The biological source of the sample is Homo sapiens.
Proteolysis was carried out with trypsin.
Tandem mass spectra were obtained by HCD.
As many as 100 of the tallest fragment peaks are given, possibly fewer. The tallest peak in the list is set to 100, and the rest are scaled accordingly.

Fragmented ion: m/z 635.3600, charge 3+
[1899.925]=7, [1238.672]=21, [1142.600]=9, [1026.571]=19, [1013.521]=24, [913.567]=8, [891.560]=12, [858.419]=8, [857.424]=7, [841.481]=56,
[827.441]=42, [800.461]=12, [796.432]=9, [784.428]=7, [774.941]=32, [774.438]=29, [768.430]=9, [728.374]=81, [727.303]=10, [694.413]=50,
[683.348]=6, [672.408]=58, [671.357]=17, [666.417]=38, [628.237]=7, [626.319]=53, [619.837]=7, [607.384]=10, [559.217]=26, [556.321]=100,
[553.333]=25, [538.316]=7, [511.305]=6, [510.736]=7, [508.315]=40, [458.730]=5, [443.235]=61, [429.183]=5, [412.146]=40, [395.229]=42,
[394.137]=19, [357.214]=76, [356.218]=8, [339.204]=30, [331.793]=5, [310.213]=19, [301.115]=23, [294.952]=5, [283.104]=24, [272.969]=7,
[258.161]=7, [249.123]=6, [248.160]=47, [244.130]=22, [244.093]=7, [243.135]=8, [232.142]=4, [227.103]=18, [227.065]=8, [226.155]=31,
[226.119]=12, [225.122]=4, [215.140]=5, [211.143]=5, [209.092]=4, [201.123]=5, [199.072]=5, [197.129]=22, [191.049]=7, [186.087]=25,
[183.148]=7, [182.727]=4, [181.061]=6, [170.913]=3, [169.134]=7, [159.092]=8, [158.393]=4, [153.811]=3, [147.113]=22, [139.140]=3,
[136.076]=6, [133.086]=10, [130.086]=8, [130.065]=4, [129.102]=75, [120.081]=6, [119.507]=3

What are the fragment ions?
y2 +GR (232.142), y4 +PN (443.235), y5 +L (556.321), y6 +D (671.357), y7 +G (728.374), y8 +V (827.441), y9 +W (1013.521), y11 +PK (1238.672), y11++ (619.837), y14++ +PVL (774.438), b2 +KD (244.130), b3 +I (357.214), b5 +PV (553.333), b6 +L (666.417), b8 +PK (891.560), b2-H2O (226.119), b2-NH3 (227.103), b3-H2O (339.204), int. IPV (310.213), int. PKWV (511.305), int. PKWVGD (683.348), immonium W (159.092), y14++ 13C (774.941)

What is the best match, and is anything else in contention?
KDIPVLPKWVGDLPNGR (0.99)